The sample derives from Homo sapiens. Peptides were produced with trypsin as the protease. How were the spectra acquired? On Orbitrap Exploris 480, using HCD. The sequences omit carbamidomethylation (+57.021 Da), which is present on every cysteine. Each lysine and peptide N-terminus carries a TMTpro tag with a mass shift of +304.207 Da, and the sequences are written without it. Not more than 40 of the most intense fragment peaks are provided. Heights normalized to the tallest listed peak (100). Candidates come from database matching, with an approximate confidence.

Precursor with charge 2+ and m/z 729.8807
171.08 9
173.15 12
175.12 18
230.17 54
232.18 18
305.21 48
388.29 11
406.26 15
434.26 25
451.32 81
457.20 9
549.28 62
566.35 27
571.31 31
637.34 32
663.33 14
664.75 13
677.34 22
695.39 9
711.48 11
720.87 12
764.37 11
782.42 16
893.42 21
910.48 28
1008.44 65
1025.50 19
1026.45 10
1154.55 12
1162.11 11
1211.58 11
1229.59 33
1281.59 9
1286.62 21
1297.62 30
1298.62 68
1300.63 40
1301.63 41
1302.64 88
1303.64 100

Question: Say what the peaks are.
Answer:
- 451.32: y_1+
- 566.35: y_2+
- 695.39: y_3+
- 782.42: y_4+
- 910.48: y_5+
- 1025.50: y_6+
- 434.26: b_1+
- 549.28: b_2+
- 677.34: b_3+
- 764.37: b_4+
- 893.42: b_5+
- 1008.44: b_6+
- 406.26: a_1+
- 720.87: prec-H2O++
- 305.21: intact tag

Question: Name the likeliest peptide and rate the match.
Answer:
- EDQSEDK | secure, 99%

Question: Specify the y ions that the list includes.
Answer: y1, y2, y3, y4, y5 and y6.